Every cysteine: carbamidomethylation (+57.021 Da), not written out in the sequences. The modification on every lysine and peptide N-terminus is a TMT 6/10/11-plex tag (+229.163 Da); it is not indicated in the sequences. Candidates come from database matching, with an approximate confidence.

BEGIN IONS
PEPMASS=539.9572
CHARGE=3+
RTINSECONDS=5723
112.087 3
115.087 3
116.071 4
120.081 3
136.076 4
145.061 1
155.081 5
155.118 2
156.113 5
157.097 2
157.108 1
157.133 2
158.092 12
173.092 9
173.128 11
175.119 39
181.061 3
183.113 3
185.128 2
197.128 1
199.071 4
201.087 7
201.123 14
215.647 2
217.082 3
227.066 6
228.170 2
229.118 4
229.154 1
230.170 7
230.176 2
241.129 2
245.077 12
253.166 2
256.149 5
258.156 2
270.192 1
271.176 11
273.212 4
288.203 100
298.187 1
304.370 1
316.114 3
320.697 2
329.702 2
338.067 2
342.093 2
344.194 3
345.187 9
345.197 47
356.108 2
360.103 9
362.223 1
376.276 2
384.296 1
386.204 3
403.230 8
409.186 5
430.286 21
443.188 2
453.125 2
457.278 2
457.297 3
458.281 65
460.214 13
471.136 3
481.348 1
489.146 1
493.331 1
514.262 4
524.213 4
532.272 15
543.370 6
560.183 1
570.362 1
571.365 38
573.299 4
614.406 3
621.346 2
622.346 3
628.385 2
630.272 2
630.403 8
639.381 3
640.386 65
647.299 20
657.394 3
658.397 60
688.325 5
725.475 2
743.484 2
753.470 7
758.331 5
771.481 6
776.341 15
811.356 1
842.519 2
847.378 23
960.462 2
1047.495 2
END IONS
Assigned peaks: 112.087 -> immonium R-NH3, 157.108 -> y_1-H2O, 157.133 -> internal IA-CO, 158.092 -> y_1-NH3, 173.092 -> internal AE-CO, 173.128 -> internal IS-CO, 175.119 -> y_1, 183.113 -> internal IS-H2O, 185.128 -> internal IA, 201.087 -> internal AE, 201.123 -> internal IS, 217.082 -> internal ED-CO, 227.066 -> internal ED-H2O, 229.118 -> internal DL, 230.170 -> intact tag, 245.077 -> internal ED, 270.192 -> y_2-H2O, 271.176 -> y_2-NH3, 288.203 -> y_2, 316.114 -> internal AED, 342.093 -> internal DED-H2O, 345.197 -> b_1, 360.103 -> internal DED, 386.204 -> y_3-NH3, 403.230 -> y_3, 430.286 -> a_2, 458.281 -> b_2, 489.146 -> internal EDED, 514.262 -> y_4-H2O, 532.272 -> y_4, 543.370 -> a_3, 571.365 -> b_3, 630.272 -> y_5-NH3, 630.403 -> a_4, 640.386 -> b_4-H2O, 647.299 -> y_5, 658.397 -> b_4, 743.484 -> a_5, 753.470 -> b_5-H2O, 758.331 -> y_6-H2O, 771.481 -> b_5, 776.341 -> y_6, 842.519 -> b_6, 847.378 -> y_7, 960.462 -> y_8, 1047.495 -> y_9
Shortlist: {"DIISIAEDEDLR": "99%"}
Mods: only the fixed ones
Calculated mass: 1616.8460 Da
Matched intensity: 82%
Backbone bonds with an ion: 11 of 11
Protein's organism: Homo sapiens
Order taken from the database: none

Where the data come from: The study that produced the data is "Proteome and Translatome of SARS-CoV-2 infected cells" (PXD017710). Species sampled: Homo sapiens. Recorded for this sample: run type: fraction series; material: cells; fraction: 1. Proteins were digested with trypsin. Mass spectrometer: Q Exactive HF. Fragmentation method: HCD.